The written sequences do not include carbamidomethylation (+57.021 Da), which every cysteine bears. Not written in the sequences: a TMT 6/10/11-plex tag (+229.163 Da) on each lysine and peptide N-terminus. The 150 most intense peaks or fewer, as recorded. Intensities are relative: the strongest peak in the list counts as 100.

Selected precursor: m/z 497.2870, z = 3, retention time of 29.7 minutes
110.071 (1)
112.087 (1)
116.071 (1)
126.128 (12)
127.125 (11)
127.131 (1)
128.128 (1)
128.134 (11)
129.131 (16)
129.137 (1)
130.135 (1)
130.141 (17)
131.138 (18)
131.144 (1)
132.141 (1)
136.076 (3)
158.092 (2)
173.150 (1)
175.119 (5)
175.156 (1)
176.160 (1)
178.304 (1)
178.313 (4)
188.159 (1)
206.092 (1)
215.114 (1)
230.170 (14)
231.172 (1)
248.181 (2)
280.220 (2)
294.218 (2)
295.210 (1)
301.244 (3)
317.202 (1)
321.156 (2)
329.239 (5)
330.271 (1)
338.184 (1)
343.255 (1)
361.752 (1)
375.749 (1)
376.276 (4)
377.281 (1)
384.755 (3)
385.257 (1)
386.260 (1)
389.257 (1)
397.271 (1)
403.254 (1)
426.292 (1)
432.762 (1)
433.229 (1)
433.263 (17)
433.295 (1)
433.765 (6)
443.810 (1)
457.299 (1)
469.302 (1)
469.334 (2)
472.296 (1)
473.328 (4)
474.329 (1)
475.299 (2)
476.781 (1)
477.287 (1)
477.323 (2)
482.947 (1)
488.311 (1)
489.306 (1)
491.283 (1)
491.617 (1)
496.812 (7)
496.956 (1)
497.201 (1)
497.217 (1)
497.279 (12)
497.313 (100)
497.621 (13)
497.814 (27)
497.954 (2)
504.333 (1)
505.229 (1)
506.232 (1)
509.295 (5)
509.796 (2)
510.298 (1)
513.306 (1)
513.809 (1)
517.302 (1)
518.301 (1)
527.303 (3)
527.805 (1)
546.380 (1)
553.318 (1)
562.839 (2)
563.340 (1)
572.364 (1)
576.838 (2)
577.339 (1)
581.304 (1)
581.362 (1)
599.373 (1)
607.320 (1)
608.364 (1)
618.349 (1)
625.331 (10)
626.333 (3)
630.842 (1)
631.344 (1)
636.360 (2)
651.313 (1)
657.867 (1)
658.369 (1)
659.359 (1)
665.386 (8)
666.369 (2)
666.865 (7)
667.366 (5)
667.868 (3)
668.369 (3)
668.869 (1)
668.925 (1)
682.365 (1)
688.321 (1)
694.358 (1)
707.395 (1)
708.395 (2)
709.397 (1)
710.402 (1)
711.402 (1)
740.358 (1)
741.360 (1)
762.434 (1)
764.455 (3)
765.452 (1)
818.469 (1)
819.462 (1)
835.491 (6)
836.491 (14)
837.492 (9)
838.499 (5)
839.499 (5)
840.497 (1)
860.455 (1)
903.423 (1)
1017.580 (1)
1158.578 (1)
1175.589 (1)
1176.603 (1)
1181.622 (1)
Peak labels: y1 (175.119), y2 (338.184), y5 (625.331), y6 (740.358), y7 (903.423), b1^2+ (294.218), b2^2+ (375.749), b3^2+ (433.263), b4^2+ (476.781), b5^2+ (527.303), b6^2+ (576.838), b7^2+ (658.369), y1-NH3 (158.092), y2-NH3 (321.156), y5-H2O (607.320), p-H2O^3+ (491.283), R-NH3 immonium (112.087), Y immonium (136.076), intact tag (230.170), reporter ion (126.128), reporter ion (127.125), reporter ion (127.131), reporter ion (128.128), reporter ion (128.134), reporter ion (129.131), reporter ion (129.137), reporter ion (130.135), reporter ion (130.141), reporter ion (131.138), reporter ion (131.144), reporter ion M+1 (132.141), intact tag M+1 (231.172), b3^2+ M+1 (433.765), b4^2+ M+1 (477.287), p-H2O^3+ M+1 (491.617), b5^2+ M+1 (527.805), b6^2+ M+1 (577.339), y5 M+1 (626.333), y6 M+1 (741.360)
Ranking:
#1 KYN[+0.9840]STVYR: near certain
PTMs: deamidation on N3
Elemental formula: C62[13C]8H110N14[15N]2O19
Error: +3.3 ppm
Explained intensity: 34%
Bond coverage: 7 of 7
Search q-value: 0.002
Observed mass: 1488.839 Da

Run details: The sample was obtained from Arabidopsis thaliana. Sample details: strain: Col-4; material: seedlings; genotype: wild type; medium: half-strength Murashige and Skoog, 1% sucrose, agar; fraction: 5. The protein sample was treated with trypsin for digestion. Instrument: Orbitrap Fusion Lumos, HCD.